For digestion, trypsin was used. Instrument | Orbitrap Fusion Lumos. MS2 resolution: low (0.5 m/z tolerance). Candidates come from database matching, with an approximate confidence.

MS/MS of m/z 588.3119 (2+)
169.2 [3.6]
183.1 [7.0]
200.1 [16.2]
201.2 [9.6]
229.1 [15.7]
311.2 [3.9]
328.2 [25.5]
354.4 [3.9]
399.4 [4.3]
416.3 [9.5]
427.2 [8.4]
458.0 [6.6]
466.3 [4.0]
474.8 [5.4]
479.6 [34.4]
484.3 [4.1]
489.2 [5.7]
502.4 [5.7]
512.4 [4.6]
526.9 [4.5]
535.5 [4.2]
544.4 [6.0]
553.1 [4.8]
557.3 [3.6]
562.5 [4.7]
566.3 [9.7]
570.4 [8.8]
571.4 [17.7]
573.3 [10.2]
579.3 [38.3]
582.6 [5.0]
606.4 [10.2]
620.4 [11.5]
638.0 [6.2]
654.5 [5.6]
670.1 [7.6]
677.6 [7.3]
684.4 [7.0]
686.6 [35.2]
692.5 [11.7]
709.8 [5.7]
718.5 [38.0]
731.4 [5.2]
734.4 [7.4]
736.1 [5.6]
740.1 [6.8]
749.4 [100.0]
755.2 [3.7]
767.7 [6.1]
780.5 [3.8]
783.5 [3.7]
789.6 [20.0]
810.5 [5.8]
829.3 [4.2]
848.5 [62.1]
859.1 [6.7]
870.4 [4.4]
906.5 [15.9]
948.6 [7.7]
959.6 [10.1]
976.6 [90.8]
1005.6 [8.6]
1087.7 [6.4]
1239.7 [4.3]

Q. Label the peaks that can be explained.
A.
416.3 y4
692.5 y6 +IY
749.4 y7 +G
848.5 y8 +V
976.6 y9 +Q
200.1 b2 +AQ
328.2 b3 +Q
427.2 b4 +V
484.3 b5 +G
731.4 y7-H2O
959.6 y9-NH3
1087.7 y10-NH3
183.1 b2-NH3
466.3 b5-H2O

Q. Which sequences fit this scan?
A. AQQVGIYSGPR
Reliability: 99%

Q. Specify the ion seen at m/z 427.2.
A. The signal at m/z 427.2 corresponds to b4, namely the first 4 residues (AQQV), charge 1+.

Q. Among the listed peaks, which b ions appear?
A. b2, b3, b4 and b5.